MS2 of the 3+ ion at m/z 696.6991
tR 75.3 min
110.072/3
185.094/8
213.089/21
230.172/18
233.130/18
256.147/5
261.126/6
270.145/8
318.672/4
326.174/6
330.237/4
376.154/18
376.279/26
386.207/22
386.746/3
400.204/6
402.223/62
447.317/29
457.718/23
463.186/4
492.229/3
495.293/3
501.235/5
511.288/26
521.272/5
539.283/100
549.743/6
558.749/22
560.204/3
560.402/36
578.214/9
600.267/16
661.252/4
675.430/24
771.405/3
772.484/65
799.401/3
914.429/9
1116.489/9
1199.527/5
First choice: (tmt)-GDHPYDSDTVPDLAK(tmt)
Confidence: 99%
PTMs: a TMT 6/10/11-plex tag on the N-terminus and a TMT 6/10/11-plex tag on K15
Elemental formula: C86[13C]8H144N20[15N]2O31
Theoretical neutral mass: 2087.0577 Da
Precursor mass error: +8.5 ppm
Intensity explained: 94%
Bond coverage: 12 of 14
From protein: Hydrogen:quinone oxidoreductase (Dhaf_2742, B8FWF6)
Residues: 313-327
Protein's organism: Desulfitobacterium hafniense
Residues whose order the peaks leave open: G1-D2, T9-V10
Annotation:
539.283,b3+
772.484,y5+
402.223,b2+
560.402,y3+
447.317,y2+
511.288,a3+
376.279,y1+
675.430,y4+
457.718,b6++
558.749,b8++
213.089,int. PD
230.172,tag ion
376.154,int. PYD
233.130,int. PY-CO
600.267,b9-H2O++
578.214,int. PYDSD
914.429,b6+
1116.489,b8+
185.094,int. PD-CO
270.145,b3++
261.126,int. PY
400.204,b5++
549.743,b8-H2O++
326.174,int. PDL
521.272,b3-H2O+
501.235,b7++
1199.527,b9-H2O+
318.672,b4++
463.186,int. PYDS
492.229,b7-H2O++
799.401,b5+
386.746,y5++
110.072,imm. H
771.405,a5+

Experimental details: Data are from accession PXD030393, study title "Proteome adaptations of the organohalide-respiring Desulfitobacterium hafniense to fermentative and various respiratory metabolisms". The biological source of the sample is Desulfitobacterium hafniense DCB-2. The sample: strain: DCB-2; material: cells; extract: OFF-Gel peptide fraction; fraction: 01. Proteins were subjected to digestion with trypsin. Instrument: Orbitrap Fusion Lumos, HCD.